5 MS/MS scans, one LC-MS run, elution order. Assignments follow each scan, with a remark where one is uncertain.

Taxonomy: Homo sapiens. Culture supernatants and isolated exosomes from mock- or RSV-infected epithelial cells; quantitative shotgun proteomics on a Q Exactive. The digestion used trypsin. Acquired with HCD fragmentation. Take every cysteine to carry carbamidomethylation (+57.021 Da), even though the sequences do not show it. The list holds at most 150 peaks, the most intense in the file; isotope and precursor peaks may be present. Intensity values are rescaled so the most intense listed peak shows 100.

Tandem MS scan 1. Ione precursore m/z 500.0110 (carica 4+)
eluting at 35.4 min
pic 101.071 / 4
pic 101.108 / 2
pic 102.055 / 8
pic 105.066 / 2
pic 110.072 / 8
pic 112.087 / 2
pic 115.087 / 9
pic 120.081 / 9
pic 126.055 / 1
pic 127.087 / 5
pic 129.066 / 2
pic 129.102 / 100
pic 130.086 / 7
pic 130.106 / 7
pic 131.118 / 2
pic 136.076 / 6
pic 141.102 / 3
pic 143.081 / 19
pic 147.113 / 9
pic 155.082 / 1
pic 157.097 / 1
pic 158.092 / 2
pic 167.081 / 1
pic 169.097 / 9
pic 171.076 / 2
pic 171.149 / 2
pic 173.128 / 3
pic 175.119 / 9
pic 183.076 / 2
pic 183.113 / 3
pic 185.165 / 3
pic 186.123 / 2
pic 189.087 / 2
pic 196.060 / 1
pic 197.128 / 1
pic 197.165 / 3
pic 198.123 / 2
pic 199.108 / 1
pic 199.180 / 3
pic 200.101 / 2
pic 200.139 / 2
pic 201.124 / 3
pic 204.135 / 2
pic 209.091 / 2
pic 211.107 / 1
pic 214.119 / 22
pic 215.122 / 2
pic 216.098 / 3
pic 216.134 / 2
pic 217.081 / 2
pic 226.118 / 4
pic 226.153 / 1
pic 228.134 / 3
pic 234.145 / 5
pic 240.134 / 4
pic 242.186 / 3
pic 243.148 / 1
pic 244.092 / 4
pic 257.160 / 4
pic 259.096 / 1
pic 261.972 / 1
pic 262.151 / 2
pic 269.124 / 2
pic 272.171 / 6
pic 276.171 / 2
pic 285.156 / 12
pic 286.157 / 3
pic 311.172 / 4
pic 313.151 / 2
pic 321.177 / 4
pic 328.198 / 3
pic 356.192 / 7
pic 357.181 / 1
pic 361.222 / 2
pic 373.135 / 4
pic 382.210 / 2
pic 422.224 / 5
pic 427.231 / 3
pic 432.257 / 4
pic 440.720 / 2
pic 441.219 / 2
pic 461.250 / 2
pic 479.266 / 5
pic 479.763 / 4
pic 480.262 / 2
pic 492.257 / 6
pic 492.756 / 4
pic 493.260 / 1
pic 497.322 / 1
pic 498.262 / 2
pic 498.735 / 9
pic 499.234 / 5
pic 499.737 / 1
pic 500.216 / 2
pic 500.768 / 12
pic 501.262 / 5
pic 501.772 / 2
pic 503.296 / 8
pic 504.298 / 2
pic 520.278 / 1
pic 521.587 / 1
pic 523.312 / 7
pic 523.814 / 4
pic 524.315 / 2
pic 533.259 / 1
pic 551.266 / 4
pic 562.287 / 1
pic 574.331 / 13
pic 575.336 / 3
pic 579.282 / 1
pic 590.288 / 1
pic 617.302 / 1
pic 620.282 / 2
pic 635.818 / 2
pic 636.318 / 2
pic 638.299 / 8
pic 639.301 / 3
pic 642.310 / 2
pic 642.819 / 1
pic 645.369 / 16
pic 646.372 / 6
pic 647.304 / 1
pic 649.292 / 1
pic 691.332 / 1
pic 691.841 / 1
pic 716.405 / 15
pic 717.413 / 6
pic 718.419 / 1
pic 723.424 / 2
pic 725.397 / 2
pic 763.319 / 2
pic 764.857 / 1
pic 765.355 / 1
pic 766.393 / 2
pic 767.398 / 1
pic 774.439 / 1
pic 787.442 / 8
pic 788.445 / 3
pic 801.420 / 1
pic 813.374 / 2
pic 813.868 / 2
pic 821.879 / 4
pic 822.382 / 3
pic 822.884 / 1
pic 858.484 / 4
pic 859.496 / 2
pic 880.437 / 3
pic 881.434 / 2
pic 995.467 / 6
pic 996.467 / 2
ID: IKINEEFKN(deam)NKSETSSK
Assignment confidence: 0.95
Chemical formula: C85H141N23O32
Explained intensity: 34%
Bonds covered: 14 of 16
Source protein: Complex III assembly factor LYRM7 (LYRM7, Q5U5X0)
Species: Homo sapiens
Matched peaks:
147.113 → y1
234.145 → y2
321.177 → y3
422.224 → y4
551.266 → y5
638.299 → y6
766.393 → y7
880.437 → y8
440.720 → y8^2
995.467 → y9
562.287 → y10^2
635.818 → y11^2
764.857 → y13^2
821.879 → y14^2
242.186 → b2
129.102 → y1-H2O
130.086 → y1-NH3
216.134 → y2-H2O
533.259 → y5-H2O
691.332 → y12-H2O^2
813.374 → y14-NH3^2
226.153 → b4-H2O^2
101.108 → Imm-K
102.055 → Imm-E
120.081 → Imm-F
130.106 → y1-H2O iso1
441.219 → y8^2 iso1
636.318 → y11^2 iso1
639.301 → y6 iso1
765.355 → y13^2 iso1
767.398 → y7 iso1
813.868 → y14-NH3^2 iso1
822.382 → y14^2 iso1
822.884 → y14^2 iso2
881.434 → y8 iso1
996.467 → y9 iso1

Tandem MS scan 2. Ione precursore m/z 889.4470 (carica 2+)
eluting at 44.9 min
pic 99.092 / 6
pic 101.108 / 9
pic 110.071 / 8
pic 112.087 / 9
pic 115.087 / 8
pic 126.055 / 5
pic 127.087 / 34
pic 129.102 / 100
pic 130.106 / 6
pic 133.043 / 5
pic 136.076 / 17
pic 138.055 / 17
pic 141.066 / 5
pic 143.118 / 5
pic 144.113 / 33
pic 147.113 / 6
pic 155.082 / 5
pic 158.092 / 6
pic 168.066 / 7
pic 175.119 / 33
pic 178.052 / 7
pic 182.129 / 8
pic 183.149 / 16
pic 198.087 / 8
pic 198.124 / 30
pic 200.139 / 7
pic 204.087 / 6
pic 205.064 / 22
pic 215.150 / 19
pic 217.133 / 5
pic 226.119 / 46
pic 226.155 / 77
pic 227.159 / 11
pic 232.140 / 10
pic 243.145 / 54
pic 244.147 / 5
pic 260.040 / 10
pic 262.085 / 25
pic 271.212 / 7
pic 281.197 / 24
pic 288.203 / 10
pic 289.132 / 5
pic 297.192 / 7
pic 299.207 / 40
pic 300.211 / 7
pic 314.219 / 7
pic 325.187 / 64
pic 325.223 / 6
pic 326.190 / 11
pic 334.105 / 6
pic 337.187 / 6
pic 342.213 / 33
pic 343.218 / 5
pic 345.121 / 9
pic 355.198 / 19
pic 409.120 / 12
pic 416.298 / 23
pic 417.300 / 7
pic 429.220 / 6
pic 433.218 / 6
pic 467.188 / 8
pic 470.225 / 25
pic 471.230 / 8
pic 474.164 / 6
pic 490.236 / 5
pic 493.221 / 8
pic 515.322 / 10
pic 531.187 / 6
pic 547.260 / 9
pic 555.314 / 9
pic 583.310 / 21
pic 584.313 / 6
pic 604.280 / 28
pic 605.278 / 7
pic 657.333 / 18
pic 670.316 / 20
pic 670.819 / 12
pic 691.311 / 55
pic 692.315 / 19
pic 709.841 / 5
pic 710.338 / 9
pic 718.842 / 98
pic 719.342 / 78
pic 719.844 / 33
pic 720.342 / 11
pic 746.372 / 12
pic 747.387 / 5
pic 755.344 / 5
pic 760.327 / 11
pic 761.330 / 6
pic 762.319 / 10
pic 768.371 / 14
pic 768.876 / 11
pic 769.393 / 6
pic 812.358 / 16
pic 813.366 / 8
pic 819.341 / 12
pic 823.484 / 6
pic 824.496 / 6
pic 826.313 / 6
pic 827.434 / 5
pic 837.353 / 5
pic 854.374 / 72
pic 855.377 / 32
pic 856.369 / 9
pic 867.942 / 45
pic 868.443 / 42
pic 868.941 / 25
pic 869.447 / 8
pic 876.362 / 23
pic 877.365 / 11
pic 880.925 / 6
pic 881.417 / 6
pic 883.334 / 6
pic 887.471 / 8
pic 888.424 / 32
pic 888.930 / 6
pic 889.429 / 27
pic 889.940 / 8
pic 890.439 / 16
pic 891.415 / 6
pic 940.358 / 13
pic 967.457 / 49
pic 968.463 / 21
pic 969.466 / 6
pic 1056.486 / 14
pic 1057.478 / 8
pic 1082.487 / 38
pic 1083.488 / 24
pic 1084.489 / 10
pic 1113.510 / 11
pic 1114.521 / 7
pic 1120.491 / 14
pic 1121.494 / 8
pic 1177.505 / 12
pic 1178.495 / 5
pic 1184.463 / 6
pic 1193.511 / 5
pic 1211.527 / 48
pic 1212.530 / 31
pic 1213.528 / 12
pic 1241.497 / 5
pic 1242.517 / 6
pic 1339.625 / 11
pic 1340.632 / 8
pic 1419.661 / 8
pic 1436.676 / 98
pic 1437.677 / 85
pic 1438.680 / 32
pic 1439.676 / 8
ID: (carb)-KAVPKEDIYSGGGGGGSR
Assignment confidence: 0.98
Chemical formula: C74H120N24O27
Explained intensity: 59%
Bonds covered: 13 of 17
Source protein: Heterogeneous nuclear ribonucleoprotein A0 (HNRNPA0, Q13151)
Species: Homo sapiens
Matched peaks:
175.119 → y1
433.218 → y5
490.236 → y6
547.260 → y7
604.280 → y8
691.311 → y9
854.374 → y10
967.457 → y11
1082.487 → y12
1211.527 → y13
1339.625 → y14
670.316 → y14^2
1436.676 → y15
718.842 → y15^2
768.371 → y16^2
243.145 → b2
342.213 → b3
158.092 → y1-NH3
837.353 → y10-NH3
1193.511 → y13-H2O
1419.661 → y15-NH3
709.841 → y15-H2O^2
226.119 → b2-NH3
325.187 → b3-NH3
144.113 → a1
215.150 → a2
314.219 → a3
880.925 → p-NH3^2
226.155 → internal PK
325.223 → internal VPK
337.187 → internal PKE-H2O
355.198 → internal PKE
470.225 → internal PKED
583.310 → internal PKEDI
746.372 → internal PKEDIY
101.108 → Imm-K
112.087 → Imm-R-NH3
136.076 → Imm-Y
227.159 → internal PK iso1
244.147 → b2 iso1
326.190 → b3-NH3 iso1
343.218 → b3 iso1
471.230 → internal PKED iso1
584.313 → internal PKEDI iso1
605.278 → y8 iso1
670.819 → y14^2 iso1
692.315 → y9 iso1
710.338 → y15-H2O^2 iso1
719.342 → y15^2 iso1
719.844 → y15^2 iso2
720.342 → y15^2 iso3
768.876 → y16^2 iso1
855.377 → y10 iso1
968.463 → y11 iso1
969.466 → y11 iso2
1083.488 → y12 iso1
1084.489 → y12 iso2
1212.530 → y13 iso1
1213.528 → y13 iso2
1340.632 → y14 iso1
1437.677 → y15 iso1
1438.680 → y15 iso2
1439.676 → y15 iso3

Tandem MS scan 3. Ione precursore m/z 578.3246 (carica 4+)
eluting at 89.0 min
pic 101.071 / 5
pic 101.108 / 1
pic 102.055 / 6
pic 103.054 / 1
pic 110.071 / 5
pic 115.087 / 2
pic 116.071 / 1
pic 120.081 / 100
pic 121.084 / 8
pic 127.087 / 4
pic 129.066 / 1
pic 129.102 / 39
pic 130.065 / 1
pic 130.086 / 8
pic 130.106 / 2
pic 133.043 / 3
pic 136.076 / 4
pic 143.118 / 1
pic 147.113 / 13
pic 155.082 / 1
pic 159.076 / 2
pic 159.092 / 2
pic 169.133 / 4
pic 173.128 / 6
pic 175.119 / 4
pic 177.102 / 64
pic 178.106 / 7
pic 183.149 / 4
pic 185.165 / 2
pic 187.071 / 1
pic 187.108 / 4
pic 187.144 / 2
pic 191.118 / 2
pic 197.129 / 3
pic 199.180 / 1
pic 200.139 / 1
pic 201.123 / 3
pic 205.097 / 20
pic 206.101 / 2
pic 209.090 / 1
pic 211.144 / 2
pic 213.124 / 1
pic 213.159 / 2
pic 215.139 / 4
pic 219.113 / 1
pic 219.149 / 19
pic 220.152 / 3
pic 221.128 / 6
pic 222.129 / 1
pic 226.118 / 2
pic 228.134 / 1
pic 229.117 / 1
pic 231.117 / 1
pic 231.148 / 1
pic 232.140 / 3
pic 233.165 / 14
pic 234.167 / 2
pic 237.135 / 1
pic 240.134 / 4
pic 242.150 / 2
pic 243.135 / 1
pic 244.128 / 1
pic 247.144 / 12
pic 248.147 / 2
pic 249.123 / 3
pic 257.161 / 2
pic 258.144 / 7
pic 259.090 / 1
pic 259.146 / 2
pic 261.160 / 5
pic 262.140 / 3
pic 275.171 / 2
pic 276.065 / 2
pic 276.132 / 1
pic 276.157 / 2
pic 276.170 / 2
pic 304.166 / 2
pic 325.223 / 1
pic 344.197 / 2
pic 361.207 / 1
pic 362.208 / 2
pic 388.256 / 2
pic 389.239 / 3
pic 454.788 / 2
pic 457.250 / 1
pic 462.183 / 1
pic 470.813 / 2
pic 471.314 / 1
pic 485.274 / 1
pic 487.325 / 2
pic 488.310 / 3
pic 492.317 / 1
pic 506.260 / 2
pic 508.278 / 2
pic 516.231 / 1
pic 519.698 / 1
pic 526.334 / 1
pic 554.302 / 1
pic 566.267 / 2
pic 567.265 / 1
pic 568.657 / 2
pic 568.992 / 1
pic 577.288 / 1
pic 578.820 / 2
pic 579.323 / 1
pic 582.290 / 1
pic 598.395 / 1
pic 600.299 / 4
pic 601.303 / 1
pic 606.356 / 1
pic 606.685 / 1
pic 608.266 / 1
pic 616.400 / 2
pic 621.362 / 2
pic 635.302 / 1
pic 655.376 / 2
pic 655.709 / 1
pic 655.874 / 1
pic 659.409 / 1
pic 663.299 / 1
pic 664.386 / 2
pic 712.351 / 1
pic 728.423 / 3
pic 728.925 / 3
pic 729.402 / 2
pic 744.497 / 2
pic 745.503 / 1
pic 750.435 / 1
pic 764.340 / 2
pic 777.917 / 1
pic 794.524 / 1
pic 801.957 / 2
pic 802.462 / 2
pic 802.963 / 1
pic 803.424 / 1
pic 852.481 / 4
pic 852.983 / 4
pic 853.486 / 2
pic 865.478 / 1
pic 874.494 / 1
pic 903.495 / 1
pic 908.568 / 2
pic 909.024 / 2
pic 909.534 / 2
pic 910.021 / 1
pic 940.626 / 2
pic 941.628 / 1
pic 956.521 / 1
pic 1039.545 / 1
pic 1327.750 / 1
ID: (carb)-GFVFITFKEEEPVKKVLEK
Assignment confidence: 0.99
Chemical formula: C110H172N24O30
Explained intensity: 43%
Bonds covered: 13 of 18
Source protein: Heterogeneous nuclear ribonucleoprotein A/B (HNRNPAB, Q99729)
Species: Homo sapiens
Matched peaks:
147.113 → y1
276.157 → y2
389.239 → y3
488.310 → y4
616.400 → y5
744.497 → y6
940.626 → y8
470.813 → y8^2
1327.750 → y11
728.423 → y12^2
801.957 → y13^2
852.481 → y14^2
568.657 → y14^3
909.024 → y15^2
606.356 → y15^3
655.376 → y16^3
129.102 → y1-H2O
130.086 → y1-NH3
258.144 → y2-H2O
598.395 → y5-H2O
526.334 → y9-H2O^2
325.223 → internal PVK
344.197 → internal FIT-H2O
362.208 → internal FIT
506.260 → internal TFKE
516.231 → internal KEEE
101.108 → Imm-K
102.055 → Imm-E
120.081 → Imm-F
121.084 → Imm-F iso1
130.106 → y1-H2O iso1
259.146 → y2-H2O iso1
471.314 → y8^2 iso1
568.992 → y14^3 iso1
606.685 → y15^3 iso1
655.709 → y16^3 iso1
728.925 → y12^2 iso1
745.503 → y6 iso1
802.462 → y13^2 iso1
802.963 → y13^2 iso2
852.983 → y14^2 iso1
853.486 → y14^2 iso2
941.628 → y8 iso1

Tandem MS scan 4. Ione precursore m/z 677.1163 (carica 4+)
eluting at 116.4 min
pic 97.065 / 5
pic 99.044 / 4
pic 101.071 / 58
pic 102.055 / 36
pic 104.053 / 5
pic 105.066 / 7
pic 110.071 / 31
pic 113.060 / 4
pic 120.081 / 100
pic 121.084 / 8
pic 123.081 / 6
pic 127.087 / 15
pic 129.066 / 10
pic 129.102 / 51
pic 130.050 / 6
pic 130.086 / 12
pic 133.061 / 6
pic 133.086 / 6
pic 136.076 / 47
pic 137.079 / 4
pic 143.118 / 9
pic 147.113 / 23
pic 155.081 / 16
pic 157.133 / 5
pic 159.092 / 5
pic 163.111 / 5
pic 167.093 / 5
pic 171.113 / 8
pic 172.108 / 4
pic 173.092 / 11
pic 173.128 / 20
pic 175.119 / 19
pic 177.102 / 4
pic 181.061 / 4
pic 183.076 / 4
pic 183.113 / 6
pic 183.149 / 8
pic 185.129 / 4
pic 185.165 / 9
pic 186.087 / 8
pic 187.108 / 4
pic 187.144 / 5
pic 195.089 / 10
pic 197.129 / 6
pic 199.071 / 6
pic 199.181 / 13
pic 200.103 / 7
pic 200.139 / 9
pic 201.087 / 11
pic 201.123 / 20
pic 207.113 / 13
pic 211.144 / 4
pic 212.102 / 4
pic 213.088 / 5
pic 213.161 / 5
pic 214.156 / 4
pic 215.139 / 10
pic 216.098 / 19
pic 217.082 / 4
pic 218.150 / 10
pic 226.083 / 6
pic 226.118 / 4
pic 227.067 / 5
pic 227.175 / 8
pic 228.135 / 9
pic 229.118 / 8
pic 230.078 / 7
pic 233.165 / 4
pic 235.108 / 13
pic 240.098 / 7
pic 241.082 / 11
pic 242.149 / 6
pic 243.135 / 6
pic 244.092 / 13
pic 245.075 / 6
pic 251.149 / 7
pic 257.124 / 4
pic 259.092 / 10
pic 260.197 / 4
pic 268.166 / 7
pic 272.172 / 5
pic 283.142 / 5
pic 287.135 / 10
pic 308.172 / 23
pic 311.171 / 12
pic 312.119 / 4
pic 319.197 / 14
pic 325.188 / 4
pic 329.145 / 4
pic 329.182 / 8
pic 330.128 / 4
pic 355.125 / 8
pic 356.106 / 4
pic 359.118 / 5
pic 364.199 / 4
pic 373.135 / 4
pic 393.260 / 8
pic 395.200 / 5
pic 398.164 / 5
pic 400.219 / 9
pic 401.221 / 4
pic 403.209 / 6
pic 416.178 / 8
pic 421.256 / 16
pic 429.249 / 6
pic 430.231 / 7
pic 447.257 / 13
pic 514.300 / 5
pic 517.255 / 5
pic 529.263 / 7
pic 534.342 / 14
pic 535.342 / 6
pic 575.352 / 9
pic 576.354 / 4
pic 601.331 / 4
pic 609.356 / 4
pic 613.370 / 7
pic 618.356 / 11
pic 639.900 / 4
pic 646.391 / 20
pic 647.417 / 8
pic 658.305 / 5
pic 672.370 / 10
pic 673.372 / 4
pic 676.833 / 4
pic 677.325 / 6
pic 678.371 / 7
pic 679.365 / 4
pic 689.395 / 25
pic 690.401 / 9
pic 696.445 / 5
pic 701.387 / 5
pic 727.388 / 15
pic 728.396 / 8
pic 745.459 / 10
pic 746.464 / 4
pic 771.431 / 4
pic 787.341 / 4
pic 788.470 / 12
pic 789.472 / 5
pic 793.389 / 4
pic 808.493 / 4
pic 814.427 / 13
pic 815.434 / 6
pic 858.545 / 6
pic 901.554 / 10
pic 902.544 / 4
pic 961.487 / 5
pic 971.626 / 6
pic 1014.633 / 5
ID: ISQAEEEDQQLLGHLLLVAK(carb)QTAK
Assignment confidence: 0.85
Other candidates: (carb)-ISQAEEEDQQLLGHLLLVAKQTAK 0.15
The fragments leave the site open.
Chemical formula: C117H197N33O40
Explained intensity: 38%
Bonds covered: 16 of 23
Source protein: Adenosine 5'-monophosphoramidase HINT2 (HINT2, Q9BX68)
Species: Homo sapiens
Matched peaks for the leading candidate:
147.113 → y1
218.150 → y2
319.197 → y3
447.257 → y4
618.356 → y5
689.395 → y6
788.470 → y7
901.554 → y8
1014.633 → y9
902.544 → y16^2
201.123 → b2
329.182 → b3
400.219 → b4
529.263 → b5
658.305 → b6
787.341 → b7
129.102 → y1-H2O
130.086 → y1-NH3
200.139 → y2-H2O
429.249 → y4-H2O
430.231 → y4-NH3
601.331 → y5-NH3
672.370 → y6-NH3
771.431 → y7-NH3
183.113 → b2-H2O
311.171 → b3-H2O
173.128 → a2
287.135 → internal SQA
308.172 → internal LGH
312.119 → internal AEE-H2O
329.145 → internal QAE
330.128 → internal AEE
355.125 → internal EDQ-H2O
373.135 → internal EDQ
416.178 → internal SQAE
421.256 → internal LLGH
101.071 → Imm-Q
102.055 → Imm-E
110.071 → Imm-H
401.221 → b4 iso1
673.372 → y6-NH3 iso1
690.401 → y6 iso1
789.472 → y7 iso1

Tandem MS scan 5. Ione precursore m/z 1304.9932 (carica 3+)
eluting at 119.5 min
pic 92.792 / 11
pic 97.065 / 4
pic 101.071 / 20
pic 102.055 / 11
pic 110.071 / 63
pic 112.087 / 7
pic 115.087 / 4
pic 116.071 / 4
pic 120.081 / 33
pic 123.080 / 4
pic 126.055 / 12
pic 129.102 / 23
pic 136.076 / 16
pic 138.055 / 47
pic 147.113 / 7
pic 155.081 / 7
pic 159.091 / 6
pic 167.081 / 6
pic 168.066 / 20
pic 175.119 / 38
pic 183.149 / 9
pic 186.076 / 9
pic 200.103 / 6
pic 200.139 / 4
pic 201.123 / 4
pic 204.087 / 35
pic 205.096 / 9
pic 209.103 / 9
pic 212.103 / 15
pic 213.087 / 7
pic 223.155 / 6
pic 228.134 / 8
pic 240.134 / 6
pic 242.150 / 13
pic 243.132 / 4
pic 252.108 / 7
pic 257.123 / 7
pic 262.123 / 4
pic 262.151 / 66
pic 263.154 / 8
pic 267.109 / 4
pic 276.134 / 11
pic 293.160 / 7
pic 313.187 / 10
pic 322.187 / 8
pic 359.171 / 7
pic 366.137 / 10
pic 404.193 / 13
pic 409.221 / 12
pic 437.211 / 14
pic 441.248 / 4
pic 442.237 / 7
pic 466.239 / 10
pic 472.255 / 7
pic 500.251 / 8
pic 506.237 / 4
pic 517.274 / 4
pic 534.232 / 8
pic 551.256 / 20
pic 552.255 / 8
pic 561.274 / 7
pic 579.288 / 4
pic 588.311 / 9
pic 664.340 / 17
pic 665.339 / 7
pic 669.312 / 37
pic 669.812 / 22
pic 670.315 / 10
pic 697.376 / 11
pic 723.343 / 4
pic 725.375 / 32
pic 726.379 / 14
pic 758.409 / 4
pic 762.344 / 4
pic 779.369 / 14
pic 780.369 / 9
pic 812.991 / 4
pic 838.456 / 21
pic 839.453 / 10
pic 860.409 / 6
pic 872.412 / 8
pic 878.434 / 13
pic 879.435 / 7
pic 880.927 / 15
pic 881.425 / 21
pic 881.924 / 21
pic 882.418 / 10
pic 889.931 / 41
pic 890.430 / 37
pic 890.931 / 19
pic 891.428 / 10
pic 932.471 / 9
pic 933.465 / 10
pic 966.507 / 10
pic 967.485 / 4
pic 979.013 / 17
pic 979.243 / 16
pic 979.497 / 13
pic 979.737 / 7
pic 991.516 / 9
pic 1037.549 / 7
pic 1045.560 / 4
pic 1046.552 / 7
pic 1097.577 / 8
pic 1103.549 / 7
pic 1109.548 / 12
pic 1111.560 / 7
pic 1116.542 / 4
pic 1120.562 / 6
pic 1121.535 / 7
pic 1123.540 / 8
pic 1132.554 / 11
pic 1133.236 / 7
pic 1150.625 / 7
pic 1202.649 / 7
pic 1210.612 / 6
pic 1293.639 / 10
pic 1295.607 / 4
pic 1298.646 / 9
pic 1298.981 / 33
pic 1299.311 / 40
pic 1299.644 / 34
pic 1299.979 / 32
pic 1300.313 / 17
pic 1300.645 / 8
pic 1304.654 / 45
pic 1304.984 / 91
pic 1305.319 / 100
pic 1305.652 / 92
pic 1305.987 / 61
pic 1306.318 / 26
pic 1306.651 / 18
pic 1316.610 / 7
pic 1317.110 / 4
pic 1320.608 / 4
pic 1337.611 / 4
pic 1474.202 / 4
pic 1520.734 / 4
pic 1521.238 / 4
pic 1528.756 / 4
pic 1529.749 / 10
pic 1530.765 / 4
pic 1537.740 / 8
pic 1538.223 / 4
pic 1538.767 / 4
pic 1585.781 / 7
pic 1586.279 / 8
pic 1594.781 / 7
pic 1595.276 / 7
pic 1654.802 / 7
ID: FGAQLAHIQALISGIEAQLGDVRADSERQNQEYQR with an M+1 precursor
Assignment confidence: 0.50
Other candidates: FGAQLAHIQALISGIEAQ(deam)LGDVRADSERQNQEYQR 0.35
The extra dalton could be deamidation or an isotope peak.
Source protein: Keratin, type I cytoskeletal 19 (KRT19, P08727)
Species: Homo sapiens
Matched peaks for the leading candidate:
175.119 → y1
466.239 → y3
723.343 → y5
1121.535 → y8
561.274 → y8^2
1337.611 → y10
669.312 → y10^2
762.344 → y12^2
889.931 → y14^2
1537.740 → y27^2
205.096 → b2
276.134 → b3
404.193 → b4
517.274 → b5
588.311 → b6
725.375 → b7
838.456 → b8
966.507 → b9
1037.549 → b10
1150.625 → b11
1103.549 → y8-H2O
1320.608 → y10-NH3
880.927 → y14-H2O^2
881.425 → y14-NH3^2
1123.540 → y19-NH3^2
1316.610 → y23-NH3^2
1528.756 → y27-H2O^2
1585.781 → y28-NH3^2
500.251 → b5-NH3
697.376 → a7
1298.646 → p-H2O^3
1298.981 → p-NH3^3
1304.654 → p^3
257.123 → internal GAQ
313.187 → internal AQL
322.187 → internal LAH
442.237 → internal DVRA
101.071 → Imm-Q
102.055 → Imm-E
110.071 → Imm-H
112.087 → Imm-R-NH3
120.081 → Imm-F
136.076 → Imm-Y
669.812 → y10^2 iso1
670.315 → y10^2 iso2
726.379 → b7 iso1
839.453 → b8 iso1
881.924 → y14-NH3^2 iso1
890.430 → y14^2 iso1
890.931 → y14^2 iso2
891.428 → y14^2 iso3
1299.311 → p-NH3^3 iso1
1299.644 → p-NH3^3 iso2
1299.979 → p-NH3^3 iso3
1304.984 → p^3 iso1
1305.319 → p^3 iso2
1305.652 → p^3 iso3
1317.110 → y23-NH3^2 iso1
1586.279 → y28-NH3^2 iso1